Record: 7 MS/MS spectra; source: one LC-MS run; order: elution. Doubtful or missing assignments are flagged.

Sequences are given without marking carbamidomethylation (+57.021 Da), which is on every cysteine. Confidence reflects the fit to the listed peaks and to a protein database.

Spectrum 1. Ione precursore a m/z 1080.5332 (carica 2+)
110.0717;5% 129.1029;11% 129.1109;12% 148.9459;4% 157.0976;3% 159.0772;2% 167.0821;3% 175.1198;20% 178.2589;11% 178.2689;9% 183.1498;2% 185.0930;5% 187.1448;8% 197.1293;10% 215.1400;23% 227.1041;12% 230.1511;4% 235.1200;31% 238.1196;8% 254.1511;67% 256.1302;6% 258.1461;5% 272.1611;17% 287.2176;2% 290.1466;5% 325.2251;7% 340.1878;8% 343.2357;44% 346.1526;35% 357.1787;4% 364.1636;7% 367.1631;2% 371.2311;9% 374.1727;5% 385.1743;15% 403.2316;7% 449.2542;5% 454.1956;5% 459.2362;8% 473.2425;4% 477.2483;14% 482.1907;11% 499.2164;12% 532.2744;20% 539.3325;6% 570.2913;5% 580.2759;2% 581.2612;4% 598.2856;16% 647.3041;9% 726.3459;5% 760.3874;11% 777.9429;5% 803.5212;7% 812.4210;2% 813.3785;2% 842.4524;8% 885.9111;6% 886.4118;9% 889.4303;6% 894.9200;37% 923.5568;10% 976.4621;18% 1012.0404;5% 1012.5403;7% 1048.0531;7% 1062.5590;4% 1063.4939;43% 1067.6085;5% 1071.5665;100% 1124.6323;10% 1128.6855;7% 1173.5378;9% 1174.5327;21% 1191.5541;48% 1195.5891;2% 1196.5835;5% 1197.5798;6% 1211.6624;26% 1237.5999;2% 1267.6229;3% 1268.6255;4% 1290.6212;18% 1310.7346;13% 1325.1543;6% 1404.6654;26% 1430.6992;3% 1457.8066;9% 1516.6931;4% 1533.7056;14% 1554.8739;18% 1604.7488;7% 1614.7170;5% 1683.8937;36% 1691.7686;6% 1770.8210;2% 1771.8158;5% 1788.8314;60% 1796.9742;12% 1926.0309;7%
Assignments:
175.1198 y(1) +R
290.1466 y(2) +D
403.2316 y(3) +L
532.2744 y(4) +E
647.3041 y(5) +D
760.3874 y(6) +L
889.4303 y(7) +E
976.4621 y(8) +S
1063.4939 y(9) +S
1191.5541 y(10) +Q
1290.6212 y(11) +V
1404.6654 y(12) +N
1533.7056 y(13) +E
1604.7488 y(14) +A
1691.7686 y(15) +S
1788.8314 y(16) +P
894.9200 y(16)++
215.1400 b(2) +LT
272.1611 b(3) +G
371.2311 b(4) +V
1173.5378 y(10)-H2O
1174.5327 y(10)-NH3
1516.6931 y(13)-NH3
1770.8210 y(16)-H2O
1771.8158 y(16)-NH3
885.9111 y(16)-H2O++
886.4118 y(16)-NH3++
197.1293 b(2)-H2O
254.1511 b(3)-H2O
187.1448 a(2)
343.2357 a(4)
129.1029 GV-CO internal
157.0976 GV internal
159.0772 TG internal
167.0821 PS-H2O internal
185.0930 PS internal
238.1196 PSA-H2O internal
256.1302 PSA internal
258.1461 TGV internal
385.1743 PSAE internal
499.2164 PSAEN internal
598.2856 PSAENV internal
Interpretation: LTGVPSAENVQSSELDELDR as its M+1 isotope, confident
PTMs: none
Formula: C89H147N25O37
Source protein: Hypothetical conserved protein (RHE_CH03136, Q2K5I4)

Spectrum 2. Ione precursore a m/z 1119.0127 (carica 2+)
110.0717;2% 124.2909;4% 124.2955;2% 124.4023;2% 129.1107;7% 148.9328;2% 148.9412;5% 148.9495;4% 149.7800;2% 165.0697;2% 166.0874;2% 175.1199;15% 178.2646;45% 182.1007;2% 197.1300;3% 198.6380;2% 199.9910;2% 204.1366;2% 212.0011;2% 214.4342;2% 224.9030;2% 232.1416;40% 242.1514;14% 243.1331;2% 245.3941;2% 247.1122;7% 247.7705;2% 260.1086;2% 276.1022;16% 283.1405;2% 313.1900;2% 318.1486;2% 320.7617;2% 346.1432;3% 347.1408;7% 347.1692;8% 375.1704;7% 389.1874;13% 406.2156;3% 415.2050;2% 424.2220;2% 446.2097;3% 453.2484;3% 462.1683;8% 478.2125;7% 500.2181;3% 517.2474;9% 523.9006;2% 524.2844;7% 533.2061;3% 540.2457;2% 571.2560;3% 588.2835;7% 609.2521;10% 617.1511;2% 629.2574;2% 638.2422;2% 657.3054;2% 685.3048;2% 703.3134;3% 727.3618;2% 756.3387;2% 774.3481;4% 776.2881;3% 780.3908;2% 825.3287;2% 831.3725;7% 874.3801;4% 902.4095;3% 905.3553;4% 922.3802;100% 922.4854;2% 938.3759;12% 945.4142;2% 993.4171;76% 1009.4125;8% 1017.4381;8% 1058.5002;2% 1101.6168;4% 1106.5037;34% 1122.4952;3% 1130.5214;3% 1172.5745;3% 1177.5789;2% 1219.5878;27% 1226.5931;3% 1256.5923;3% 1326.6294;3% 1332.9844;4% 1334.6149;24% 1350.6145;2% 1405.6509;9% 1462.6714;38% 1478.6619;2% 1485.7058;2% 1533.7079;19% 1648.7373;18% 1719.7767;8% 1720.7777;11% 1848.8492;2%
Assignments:
175.1199 y(1) +R
232.1416 y(2) +G
347.1692 y(3) +D
478.2125 y(4) +M
609.2521 y(5) +M
825.3287 y(7) +SE
922.3802 y(8) +P
993.4171 y(9) +A
1106.5037 y(10) +I
1219.5878 y(11) +I
1334.6149 y(12) +D
1405.6509 y(13) +A
1462.6714 y(14) +G
1533.7079 y(15) +A
1648.7373 y(16) +D
1719.7767 y(17) +A
242.1514 b(3) +AAV
389.1874 b(4) +M(ox)
517.2474 b(5) +Q
588.2835 b(6) +A
703.3134 b(7) +D
774.3481 b(8) +A
831.3725 b(9) +G
902.4095 b(10) +A
1017.4381 b(11) +D
1130.5214 b(12) +I
905.3553 y(8)-NH3
453.2484 b(5)-CH4SO
500.2181 b(5)-NH3
524.2844 b(6)-CH4SO
571.2560 b(6)-NH3
685.3048 b(7)-H2O
756.3387 b(8)-H2O
247.1122 VM(ox) internal
276.1022 M(ox)Q internal
318.1486 AVM(ox) internal
347.1408 M(ox)QA internal
375.1704 VM(ox)Q internal
446.2097 AVM(ox)Q internal
462.1683 M(ox)QAD internal
1720.7777 y(17) isotope
Interpretation: AAVM(ox)QADAGADIIAPSEMMDGR as its M+1 isotope, confident
PTMs: oxidation on M4
Formula: C90H150N26O34S3
Source protein: Delta-aminolevulinic acid dehydratase (hemB, Q2KA29)

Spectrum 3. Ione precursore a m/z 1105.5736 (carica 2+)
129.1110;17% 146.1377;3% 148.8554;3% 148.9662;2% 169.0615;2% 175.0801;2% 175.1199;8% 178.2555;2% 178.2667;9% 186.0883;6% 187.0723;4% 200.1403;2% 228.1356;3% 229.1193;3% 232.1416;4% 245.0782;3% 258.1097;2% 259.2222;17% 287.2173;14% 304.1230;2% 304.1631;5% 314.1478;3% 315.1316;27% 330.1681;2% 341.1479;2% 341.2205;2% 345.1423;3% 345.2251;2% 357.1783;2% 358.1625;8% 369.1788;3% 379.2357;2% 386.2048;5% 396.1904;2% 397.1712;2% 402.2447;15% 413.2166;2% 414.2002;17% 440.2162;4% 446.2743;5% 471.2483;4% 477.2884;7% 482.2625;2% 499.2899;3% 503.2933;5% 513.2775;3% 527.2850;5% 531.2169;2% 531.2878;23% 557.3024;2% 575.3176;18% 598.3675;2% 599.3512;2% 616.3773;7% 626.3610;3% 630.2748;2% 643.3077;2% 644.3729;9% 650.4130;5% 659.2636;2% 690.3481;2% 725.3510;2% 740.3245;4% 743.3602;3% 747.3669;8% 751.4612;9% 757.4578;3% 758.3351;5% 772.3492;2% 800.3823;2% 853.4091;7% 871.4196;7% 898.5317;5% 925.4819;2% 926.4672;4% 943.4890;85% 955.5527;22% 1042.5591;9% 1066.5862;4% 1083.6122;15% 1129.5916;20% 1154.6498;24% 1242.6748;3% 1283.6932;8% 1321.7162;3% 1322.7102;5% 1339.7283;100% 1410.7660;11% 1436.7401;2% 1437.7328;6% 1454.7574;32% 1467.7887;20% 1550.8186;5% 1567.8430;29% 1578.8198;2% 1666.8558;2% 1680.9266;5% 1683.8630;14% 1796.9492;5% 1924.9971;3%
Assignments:
175.1199 y(1) +R
232.1416 y(2) +G
345.2251 y(3) +L
446.2743 y(4) +T
575.3176 y(5) +E
690.3481 y(6) +D
747.3669 y(7) +G
943.4890 y(9) +PV
1042.5591 y(10) +V
1129.5916 y(11) +S
1242.6748 y(12) +I
1339.7283 y(13) +P
1410.7660 y(14) +A
1467.7887 y(15) +G
1683.8630 y(17) +DT
1796.9492 y(18) +I
186.0883 b(2) +GQ
315.1316 b(3) +Q(deam)
414.2002 b(4) +V
527.2850 b(5) +I
743.3602 b(7) +DT
800.3823 b(8) +G
871.4196 b(9) +A
557.3024 y(5)-H2O
925.4819 y(9)-H2O
926.4672 y(9)-NH3
1321.7162 y(13)-H2O
1322.7102 y(13)-NH3
1550.8186 y(16)-H2O
169.0615 b(2)-NH3
396.1904 b(4)-H2O
397.1712 b(4)-NH3
725.3510 b(7)-H2O
853.4091 b(9)-H2O
386.2048 a(4)
499.2899 a(5)
229.1193 Q(deam)V internal
245.0782 DE internal
258.1097 QQ(deam) internal
330.1681 IDT internal
345.1423 DTGA internal
357.1783 QQ(deam)V internal
369.1788 PVGD internal
Interpretation: GQQ(deam)VIDTGAPISVPVGDETLGR, leaning; else GQ(deam)QVIDTGAPISVPVGDETLGR, doubtful
Source protein: ATP synthase subunit beta (atpD, Q2K3H0)

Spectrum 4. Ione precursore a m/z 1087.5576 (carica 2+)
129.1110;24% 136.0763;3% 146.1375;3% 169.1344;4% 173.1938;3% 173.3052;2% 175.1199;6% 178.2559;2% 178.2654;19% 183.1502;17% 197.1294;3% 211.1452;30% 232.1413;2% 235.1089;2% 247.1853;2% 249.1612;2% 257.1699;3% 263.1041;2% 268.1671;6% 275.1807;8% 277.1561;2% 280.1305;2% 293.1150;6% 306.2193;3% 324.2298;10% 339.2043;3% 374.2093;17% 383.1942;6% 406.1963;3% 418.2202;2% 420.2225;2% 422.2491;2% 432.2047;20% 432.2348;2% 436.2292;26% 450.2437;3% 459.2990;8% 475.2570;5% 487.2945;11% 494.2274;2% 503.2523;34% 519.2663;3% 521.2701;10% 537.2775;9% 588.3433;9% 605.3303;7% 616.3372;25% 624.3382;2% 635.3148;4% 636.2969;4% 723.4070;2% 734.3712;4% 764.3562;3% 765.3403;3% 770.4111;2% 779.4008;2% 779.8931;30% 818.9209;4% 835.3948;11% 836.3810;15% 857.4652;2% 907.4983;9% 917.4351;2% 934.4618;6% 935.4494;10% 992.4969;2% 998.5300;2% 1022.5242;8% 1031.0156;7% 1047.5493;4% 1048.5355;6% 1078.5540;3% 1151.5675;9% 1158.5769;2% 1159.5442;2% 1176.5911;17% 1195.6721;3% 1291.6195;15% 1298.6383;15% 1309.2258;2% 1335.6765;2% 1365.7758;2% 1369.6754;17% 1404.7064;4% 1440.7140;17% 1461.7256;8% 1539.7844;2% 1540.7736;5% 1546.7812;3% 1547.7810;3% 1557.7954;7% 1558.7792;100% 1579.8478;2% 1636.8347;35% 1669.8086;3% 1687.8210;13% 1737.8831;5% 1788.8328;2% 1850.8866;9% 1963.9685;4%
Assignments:
175.1199 y(1) +R
232.1413 y(2) +G
420.2225 y(4) +ST
521.2701 y(5) +T
636.2969 y(6) +N(deam)
765.3403 y(7) +E
836.3810 y(8) +A
935.4494 y(9) +V
1048.5355 y(10) +L
1176.5911 y(11) +Q
1291.6195 y(12) +D
1404.7064 y(13) +L
1461.7256 y(14) +G
1558.7792 y(15) +P
779.8931 y(15)++
1687.8210 y(16) +E
1850.8866 y(17) +Y
1963.9685 y(18) +I
1031.0156 y(19)++ +P
211.1452 b(2) +IP
324.2298 b(3) +I
487.2945 b(4) +Y
616.3372 b(5) +E
770.4111 b(7) +PG
998.5300 b(9) +LD
917.4351 y(9)-H2O
1158.5769 y(11)-H2O
1540.7736 y(15)-H2O
1669.8086 y(16)-H2O
306.2193 b(3)-H2O
183.1502 a(2)
459.2990 a(4)
588.3433 a(5)
1078.5540 p-H2O++
249.1612 IY-CO internal
268.1671 PGL internal
277.1561 IY internal
293.1150 YE internal
374.2093 PIY internal
383.1942 PGLD internal
406.1963 IYE internal
503.2523 PIYE internal
624.3382 PGLDQL internal
136.0763 imm(Y)
Interpretation: IPIYEPGLDQLVAEN(deam)TSTGR, leaning; else IPIYEPGLDQ(deam)LVAENTSTGR, doubtful
Source protein: UDP-glucose 6-dehydrogenase (rkpK, Q2K584)

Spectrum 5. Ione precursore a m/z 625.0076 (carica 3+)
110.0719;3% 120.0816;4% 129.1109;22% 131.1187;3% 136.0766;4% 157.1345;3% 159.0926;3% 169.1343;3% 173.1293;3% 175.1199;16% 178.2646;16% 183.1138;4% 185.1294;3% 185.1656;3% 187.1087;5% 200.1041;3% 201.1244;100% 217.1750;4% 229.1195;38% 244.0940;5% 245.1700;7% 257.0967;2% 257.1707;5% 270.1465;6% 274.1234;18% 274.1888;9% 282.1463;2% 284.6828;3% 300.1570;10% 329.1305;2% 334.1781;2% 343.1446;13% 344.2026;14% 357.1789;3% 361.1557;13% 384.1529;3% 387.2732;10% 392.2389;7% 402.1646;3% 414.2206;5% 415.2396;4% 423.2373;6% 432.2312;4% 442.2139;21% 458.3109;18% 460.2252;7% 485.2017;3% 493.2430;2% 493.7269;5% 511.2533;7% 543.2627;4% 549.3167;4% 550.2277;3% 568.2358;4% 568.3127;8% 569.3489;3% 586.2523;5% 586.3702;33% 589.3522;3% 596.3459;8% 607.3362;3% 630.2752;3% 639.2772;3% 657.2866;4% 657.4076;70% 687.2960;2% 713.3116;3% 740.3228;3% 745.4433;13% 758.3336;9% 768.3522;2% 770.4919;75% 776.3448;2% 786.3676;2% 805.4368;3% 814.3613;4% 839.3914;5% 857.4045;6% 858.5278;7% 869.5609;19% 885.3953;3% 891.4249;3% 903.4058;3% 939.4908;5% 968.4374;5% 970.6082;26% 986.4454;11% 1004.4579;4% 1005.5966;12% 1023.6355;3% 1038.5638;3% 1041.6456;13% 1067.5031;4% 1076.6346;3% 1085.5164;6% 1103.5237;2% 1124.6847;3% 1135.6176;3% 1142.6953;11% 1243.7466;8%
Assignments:
175.1199 y(1) +R
274.1888 y(2) +V
387.2732 y(3) +I
458.3109 y(4) +A
586.3702 y(5) +Q
657.4076 y(6) +A
770.4919 y(7) +L
869.5609 y(8) +V
970.6082 y(9) +T
1041.6456 y(10) +A
1142.6953 y(11) +T
1243.7466 y(12) +T
229.1195 b(2) +DI
300.1570 b(3) +A
357.1789 b(4) +G
630.2752 b(7) +DGT
903.4058 b(10) +TTA
1004.4579 b(11) +T
1103.5237 b(12) +V
569.3489 y(5)-NH3
1023.6355 y(10)-H2O
1124.6847 y(11)-H2O
282.1463 b(3)-H2O
713.3116 b(8)-H2O
814.3613 b(9)-H2O
885.3953 b(10)-H2O
986.4454 b(11)-H2O
1085.5164 b(12)-H2O
201.1244 a(2)
157.1345 IA-CO internal
185.1294 IA internal
200.1041 AQ internal
244.0940 AGD internal
Interpretation: DIAGDGTTTATVLAQAIVR, confident
PTMs: none
Formula: C79H137N23O29
Precursor mass error: +3.0 ppm
Source protein: Chaperonin GroEL 1 (groEL1, Q2KBZ7)

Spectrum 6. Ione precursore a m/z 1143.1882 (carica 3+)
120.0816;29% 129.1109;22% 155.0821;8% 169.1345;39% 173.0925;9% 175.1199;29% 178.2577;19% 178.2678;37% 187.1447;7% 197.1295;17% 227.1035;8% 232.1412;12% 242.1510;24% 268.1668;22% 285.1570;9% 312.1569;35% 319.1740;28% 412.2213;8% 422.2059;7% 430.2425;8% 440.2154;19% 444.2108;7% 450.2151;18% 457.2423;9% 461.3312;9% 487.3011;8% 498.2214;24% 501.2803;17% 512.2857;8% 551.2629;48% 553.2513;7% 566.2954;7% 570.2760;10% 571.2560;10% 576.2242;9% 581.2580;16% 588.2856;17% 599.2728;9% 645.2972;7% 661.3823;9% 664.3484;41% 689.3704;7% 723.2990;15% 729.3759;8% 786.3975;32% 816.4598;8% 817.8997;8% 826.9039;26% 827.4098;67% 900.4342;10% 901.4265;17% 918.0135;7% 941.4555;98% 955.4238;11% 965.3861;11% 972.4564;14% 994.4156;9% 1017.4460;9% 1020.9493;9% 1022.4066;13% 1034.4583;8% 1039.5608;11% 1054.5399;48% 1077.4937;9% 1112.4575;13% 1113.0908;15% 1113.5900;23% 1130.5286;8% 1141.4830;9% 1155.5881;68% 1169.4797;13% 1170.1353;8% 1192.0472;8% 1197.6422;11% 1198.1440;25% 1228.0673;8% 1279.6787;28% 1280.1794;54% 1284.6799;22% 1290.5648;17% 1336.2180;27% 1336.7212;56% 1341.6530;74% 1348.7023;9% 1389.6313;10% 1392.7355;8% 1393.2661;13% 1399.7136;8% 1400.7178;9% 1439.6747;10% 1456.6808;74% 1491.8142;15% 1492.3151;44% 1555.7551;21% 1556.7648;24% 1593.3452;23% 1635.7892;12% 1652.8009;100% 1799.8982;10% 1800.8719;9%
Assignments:
175.1199 y(1) +R
232.1412 y(2) +G
319.1740 y(3) +S
450.2151 y(4) +M
551.2629 y(5) +T
664.3484 y(6) +L
827.4098 y(7) +Y
941.4555 y(8) +N
1054.5399 y(9) +I
1155.5881 y(10) +T
1341.6530 y(12) +GE
1456.6808 y(13) +D
1555.7551 y(14) +V
1652.8009 y(15) +P
826.9039 y(15)++
900.4342 y(16)++ +F
173.0925 b(2) +AT
457.2423 b(5) +IGN
588.2856 b(6) +M
1034.4583 b(10)
1635.7892 y(15)-NH3
817.8997 y(15)-H2O++
155.0821 b(2)-H2O
268.1668 b(3)-H2O
440.2154 b(5)-NH3
570.2760 b(6)-H2O
571.2560 b(6)-NH3
1017.4460 b(10)-NH3
169.1345 PV-CO internal
197.1295 PV internal
227.1035 PE internal
285.1570 IGN internal
312.1569 PVD internal
498.2214 PVDGE internal
599.2728 PVDGET internal
120.0816 imm(F)
1556.7648 y(14) isotope
Interpretation: ATIGNMGPEYGATCGFFPVDGETINYLTMSGR as its M+1 isotope, confident
PTMs: only the fixed ones
Formula: C149H224N38O49S3
Source protein: Aconitate hydratase (acnA, Q2K397)

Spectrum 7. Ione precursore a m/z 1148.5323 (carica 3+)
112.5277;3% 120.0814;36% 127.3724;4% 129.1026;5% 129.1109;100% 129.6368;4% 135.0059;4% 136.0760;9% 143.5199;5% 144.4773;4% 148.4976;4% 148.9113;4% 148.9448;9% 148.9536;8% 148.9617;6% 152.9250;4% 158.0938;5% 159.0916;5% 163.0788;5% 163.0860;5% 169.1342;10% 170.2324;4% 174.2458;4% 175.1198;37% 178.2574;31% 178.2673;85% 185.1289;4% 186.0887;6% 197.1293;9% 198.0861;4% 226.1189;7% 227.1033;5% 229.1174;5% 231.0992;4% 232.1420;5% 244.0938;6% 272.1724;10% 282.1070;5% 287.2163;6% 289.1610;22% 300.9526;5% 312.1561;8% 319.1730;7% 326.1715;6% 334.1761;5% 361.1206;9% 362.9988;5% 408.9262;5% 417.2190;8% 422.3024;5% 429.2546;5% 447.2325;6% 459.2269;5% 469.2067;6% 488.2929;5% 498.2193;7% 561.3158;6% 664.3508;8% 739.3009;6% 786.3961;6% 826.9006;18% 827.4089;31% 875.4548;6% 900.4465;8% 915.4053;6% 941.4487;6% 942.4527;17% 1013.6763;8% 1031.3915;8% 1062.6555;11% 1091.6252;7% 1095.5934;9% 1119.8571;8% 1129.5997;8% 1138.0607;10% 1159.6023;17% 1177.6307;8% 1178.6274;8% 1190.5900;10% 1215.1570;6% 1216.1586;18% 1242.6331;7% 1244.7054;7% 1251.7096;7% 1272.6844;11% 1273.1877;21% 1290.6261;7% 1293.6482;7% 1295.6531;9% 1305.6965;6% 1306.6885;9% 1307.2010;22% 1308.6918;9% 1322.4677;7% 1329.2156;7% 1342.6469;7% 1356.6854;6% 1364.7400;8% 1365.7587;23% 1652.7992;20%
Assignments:
175.1198 y(1) +R
232.1420 y(2) +G
319.1730 y(3) +S
664.3508 y(6) +LTM
827.4089 y(7) +Y
941.4487 y(8) +N
1652.7992 y(15)
826.9006 y(15)++
900.4465 y(16)++ +F
158.0938 y(1)-NH3
120.0814 imm(F)
136.0760 imm(Y)
942.4527 y(8) isotope
Interpretation: ATIGNM(ox)GPEYGATCGFFPVDGETINYLTMSGR as its M+1 isotope, tentative

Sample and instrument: The sample was taken from Rhizobium etli CFN 42. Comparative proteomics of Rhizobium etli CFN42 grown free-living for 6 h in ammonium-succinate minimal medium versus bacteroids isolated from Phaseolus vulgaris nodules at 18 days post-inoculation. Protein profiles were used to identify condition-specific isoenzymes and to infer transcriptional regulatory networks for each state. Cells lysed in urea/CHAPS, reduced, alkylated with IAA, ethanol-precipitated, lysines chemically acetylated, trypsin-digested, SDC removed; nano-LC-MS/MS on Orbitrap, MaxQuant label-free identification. Experimental condition: strain: CFN42; material: bacteroids from root nodules; setting: symbiosis with Phaseolus vulgaris; time: 18 days post-inoculation. Peptides were produced with trypsin as the protease. Run on LTQ, fragmented with HCD.